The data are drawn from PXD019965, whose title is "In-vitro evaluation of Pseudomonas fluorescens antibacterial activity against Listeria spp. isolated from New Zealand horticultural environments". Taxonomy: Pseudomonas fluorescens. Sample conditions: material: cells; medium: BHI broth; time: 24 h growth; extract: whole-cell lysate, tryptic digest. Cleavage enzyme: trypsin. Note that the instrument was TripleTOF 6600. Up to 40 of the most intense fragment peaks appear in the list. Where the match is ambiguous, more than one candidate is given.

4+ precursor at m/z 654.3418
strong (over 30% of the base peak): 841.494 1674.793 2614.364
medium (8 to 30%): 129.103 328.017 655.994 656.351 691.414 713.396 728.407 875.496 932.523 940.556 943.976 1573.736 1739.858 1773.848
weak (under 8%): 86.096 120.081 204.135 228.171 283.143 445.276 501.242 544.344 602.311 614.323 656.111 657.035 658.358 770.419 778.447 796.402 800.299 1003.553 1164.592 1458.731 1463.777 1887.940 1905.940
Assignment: VKPGQFALVTDASHC(cam)AGPSFVQLGK
How sure: 99%
Modifications: carbamidomethylation on C15
Formula: C117H184N32O34S
Monoisotopic mass: 2613.3373 Da
Precursor mass error: +0.3 ppm
Explained intensity: 63%
Bond coverage: 14 of 24
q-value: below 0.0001
Residues whose order the peaks leave open: V1-K2, P3-A7, A12-C15, Q22-L23, G24-K25
Assignments: 86.096 L/I immonium; 120.081 F immonium; 129.103 y1-H2O; 204.135 y2; 228.171 b2; 283.143 int PGQ; 445.276 y4; 501.242 int PGQFA; 544.344 y5; 691.414 y6; 728.407 b7; 778.447 y7; 796.402 y23^3+; 841.494 b8; 875.496 y8; 932.523 y9; 940.556 b9; 943.976 y18^2+; 1003.553 y10; 1458.731 y14; 1573.736 y15; 1674.793 y16; 1739.858 b17; 1773.848 y17; 1905.940 b19-H2O